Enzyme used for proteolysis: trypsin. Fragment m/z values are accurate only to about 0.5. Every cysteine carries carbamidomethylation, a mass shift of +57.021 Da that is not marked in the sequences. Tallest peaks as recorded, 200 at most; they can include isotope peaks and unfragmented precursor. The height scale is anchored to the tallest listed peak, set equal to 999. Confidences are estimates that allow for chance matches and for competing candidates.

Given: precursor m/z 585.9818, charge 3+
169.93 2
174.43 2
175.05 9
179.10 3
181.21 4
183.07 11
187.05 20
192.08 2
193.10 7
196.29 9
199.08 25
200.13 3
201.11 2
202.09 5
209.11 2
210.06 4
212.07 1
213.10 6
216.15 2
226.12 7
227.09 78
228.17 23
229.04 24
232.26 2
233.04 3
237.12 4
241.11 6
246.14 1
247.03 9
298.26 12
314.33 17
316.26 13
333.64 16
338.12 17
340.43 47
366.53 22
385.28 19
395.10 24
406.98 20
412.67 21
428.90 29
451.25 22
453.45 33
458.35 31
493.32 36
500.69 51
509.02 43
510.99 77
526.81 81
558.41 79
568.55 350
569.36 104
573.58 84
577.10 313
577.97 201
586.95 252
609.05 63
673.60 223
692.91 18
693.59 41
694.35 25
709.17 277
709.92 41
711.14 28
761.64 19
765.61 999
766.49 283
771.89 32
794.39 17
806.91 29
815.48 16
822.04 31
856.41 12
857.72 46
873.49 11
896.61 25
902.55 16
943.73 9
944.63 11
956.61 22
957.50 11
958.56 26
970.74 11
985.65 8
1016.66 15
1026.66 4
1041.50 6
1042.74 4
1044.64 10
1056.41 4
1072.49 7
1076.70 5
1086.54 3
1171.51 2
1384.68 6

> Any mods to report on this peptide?
Yes, this peptide carries oxidation on M8.

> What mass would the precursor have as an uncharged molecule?
1754.924 Da = 3 × (m/z − 1.00728).

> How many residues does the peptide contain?
A total of 16 residues.

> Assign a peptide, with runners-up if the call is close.
LILAEAVM[Oxidation]EGRPTPDK
Estimated confidence: confident

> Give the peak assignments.
573.58: y10++ | 609.05: y11++ | 673.60: y12++ | 709.17: y13++ | 765.61: y14++ | 510.99: y14+++ | 822.04: y15++ | 340.43: b3 | 857.72: b8

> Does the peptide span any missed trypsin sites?
The peptide contains none.

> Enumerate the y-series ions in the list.
y10, y11, y12, y13, y14 and y15.

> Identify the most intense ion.
m/z 765.61 is assigned as y14++, that is, the last 14 residues (LAEAVMEGRPTPDK), charge 2+.

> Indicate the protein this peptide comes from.
CDK5 regulatory subunit-associated protein 2 (CDK5RAP2, Q96SN8), residues 989 to 1004.